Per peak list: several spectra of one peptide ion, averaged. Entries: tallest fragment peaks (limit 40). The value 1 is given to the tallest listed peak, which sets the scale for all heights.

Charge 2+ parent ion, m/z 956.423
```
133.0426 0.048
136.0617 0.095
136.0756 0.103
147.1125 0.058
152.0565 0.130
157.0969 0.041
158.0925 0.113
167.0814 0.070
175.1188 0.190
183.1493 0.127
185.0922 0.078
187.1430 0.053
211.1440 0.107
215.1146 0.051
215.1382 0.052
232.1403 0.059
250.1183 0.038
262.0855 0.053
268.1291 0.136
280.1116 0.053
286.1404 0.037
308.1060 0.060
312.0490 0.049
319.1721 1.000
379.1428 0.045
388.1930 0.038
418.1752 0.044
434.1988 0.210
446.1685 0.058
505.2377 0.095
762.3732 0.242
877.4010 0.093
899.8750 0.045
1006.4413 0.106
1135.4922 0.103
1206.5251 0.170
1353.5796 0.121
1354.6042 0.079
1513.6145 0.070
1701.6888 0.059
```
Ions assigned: 319.1721 is y3+, 762.3732 is y8+, 434.1988 is y4+, 175.1188 is y1+, 1206.5251 is y12+, 268.1291 is internal PST-H2O, 183.1493 is a2+, 1353.5796 is y13+, 158.0925 is y1-NH3+, 211.1440 is b2+, 1006.4413 is y10+, 1135.4922 is y11+, 505.2377 is y5+, 877.4010 is y9+, 1354.6042 is y13+ iso1, 185.0922 is internal PS, 167.0814 is internal PS-H2O, 1513.6145 is y14+, 308.1060 is internal C[Carbamidomethyl]F, 1701.6888 is y16+, 232.1403 is y2+, 446.1685 is internal PSTC[Carbamidomethyl], 262.0855 is internal TC[Carbamidomethyl], 280.1116 is internal C[Carbamidomethyl]F-CO, 215.1146 is y2-NH3+, 133.0426 is imm C(cam), 899.8750 is y17++, 379.1428 is internal C[Carbamidomethyl]FA, 157.0969 is internal PS-CO, 286.1404 is internal PST
Sequence: LPSTC[Carbamidomethyl]FAEEDGSIAN[Deamidated]SGR, probability 0.99
Modifications: carbamidomethylation on C5 and deamidation on N15 | Calculated monoisotopic mass: 1910.8316 Da | From protein: Formate dehydrogenase, nitrate-inducible, major subunit (fdnG, P24183) | Protein positions: 614-631 | Protein's organism: Escherichia coli | Residues the ladder does not order: S3-T4, G11-I13

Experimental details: Organism of origin: Escherichia coli. Peptide fragmentation: HCD.